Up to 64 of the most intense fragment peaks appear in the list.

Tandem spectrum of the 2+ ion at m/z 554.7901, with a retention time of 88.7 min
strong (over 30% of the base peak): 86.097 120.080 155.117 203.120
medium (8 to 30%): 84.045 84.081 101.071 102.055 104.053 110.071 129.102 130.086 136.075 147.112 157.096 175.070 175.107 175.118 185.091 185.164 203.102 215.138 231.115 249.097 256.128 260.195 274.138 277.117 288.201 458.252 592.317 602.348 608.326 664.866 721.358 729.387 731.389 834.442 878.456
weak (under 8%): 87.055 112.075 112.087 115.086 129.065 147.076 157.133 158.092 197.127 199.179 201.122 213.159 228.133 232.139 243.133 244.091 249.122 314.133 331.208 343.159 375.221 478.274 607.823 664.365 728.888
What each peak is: y1 +K (147.11) | y2 +L (260.20) | y3 +D (375.22) | y5 +VQ (602.35) | y6 +E (731.39) | y7 +F (878.46) | b2 +VM (231.12) | y1-H2O (129.10) | y1-NH3 (130.09) | a2 (203.12) | int(VQD) (343.16) | Imm-E-H2O (84.05) | Imm-K-NH3 (84.08) | Imm-L/I (86.10) | Imm-Q (101.07) | Imm-E (102.06) | Imm-M (104.05) | Imm-F (120.08)
Candidate sequences:
1. VMFEVQDLK: near certain
Chemical formula: C50H81N11O15S
Calculated monoisotopic mass: 1107.5634 Da
Error: +2.0 ppm
Bond coverage: 6 of 8
Precursor neutral mass: 1107.566 Da

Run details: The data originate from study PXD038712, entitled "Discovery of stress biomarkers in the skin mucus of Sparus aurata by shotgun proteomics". Taxon: Sparus aurata. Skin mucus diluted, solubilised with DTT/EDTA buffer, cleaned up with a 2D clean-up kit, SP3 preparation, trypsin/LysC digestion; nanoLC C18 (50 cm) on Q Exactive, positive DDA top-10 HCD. The sample: material: skin mucus; treatment: hypoxia. The proteins were cleaved with trypsin. What were the spectra measured on? Q Exactive.